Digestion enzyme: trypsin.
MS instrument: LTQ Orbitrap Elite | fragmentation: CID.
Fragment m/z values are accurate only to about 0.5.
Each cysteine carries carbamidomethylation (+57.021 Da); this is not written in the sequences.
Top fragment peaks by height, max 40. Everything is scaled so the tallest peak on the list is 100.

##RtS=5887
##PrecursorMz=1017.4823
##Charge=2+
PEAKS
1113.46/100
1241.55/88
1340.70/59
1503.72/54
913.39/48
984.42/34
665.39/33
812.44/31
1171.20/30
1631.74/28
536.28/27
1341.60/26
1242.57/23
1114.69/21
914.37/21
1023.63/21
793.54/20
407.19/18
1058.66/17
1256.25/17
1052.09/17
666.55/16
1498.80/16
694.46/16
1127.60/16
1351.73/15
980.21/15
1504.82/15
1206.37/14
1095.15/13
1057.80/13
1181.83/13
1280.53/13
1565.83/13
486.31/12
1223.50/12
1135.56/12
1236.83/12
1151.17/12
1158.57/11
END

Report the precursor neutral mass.
Taking the proton mass 1.00728 off the m/z and then multiplying by 2 gives 2032.950 Da.

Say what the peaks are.
407.19 y3, 536.28 y4, 665.39 y5, 666.55 y5 13C, 694.46 b6, 793.54 b7, 812.44 y6, 913.39 y7, 914.37 y7 13C, 984.42 y8, 1113.46 y9, 1223.50 y10-H2O, 1241.55 y10, 1242.57 y10 13C, 1340.70 y11, 1341.60 y11 13C, 1351.73 b12-H2O, 1498.80 b13, 1503.72 y12, 1504.82 y12 13C, 1631.74 y13

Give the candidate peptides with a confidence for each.
IAFAQYVQEATFEEMEK
ID confidence: confident

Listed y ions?
y3, y4, y5, y6, y7, y8, y9, y10, y11, y12 and y13.

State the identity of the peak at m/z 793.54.
The signal at m/z 793.54 is annotated b7: the first 7 residues (IAFAQYV), charge 1+.

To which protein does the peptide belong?
Afamin (AFM, P43652), residues 49 to 65.